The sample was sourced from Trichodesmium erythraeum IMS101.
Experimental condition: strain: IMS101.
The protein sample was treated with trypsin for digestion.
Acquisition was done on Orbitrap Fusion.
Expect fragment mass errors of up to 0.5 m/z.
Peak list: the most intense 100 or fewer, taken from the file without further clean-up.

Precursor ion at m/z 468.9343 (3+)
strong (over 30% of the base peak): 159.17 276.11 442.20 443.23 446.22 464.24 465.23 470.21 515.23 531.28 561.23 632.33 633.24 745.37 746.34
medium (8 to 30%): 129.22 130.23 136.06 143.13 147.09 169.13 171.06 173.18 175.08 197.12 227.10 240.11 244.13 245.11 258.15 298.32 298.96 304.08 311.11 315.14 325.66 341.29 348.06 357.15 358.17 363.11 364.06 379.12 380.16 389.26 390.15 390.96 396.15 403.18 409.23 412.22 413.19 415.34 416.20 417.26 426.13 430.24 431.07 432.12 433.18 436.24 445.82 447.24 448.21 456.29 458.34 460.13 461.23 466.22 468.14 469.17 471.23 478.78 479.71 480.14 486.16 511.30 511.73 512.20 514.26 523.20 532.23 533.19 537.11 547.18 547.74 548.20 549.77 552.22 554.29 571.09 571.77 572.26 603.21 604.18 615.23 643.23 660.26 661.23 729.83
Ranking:
1. KATYPVIWGLEK, probability 99%
Modifications: none | Formula: C68H105N15O17 | Theoretical neutral mass: 1403.7813 Da | Precursor error: -0.2 ppm | Share of listed intensity explained: 26% | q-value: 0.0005 | Protein: dimethylallyltranstransferase (Tery_4173, Q10X45)
Peak assignments: 147.09 y1, 276.11 y2, 389.26 y3, 446.22 y4, 632.33 y5, 745.37 y6, 464.24 b4, 561.23 b5, 660.26 b6, 258.15 y2-H2O, 136.06 Imm-Y, 159.17 Imm-W, 447.24 y4 isotope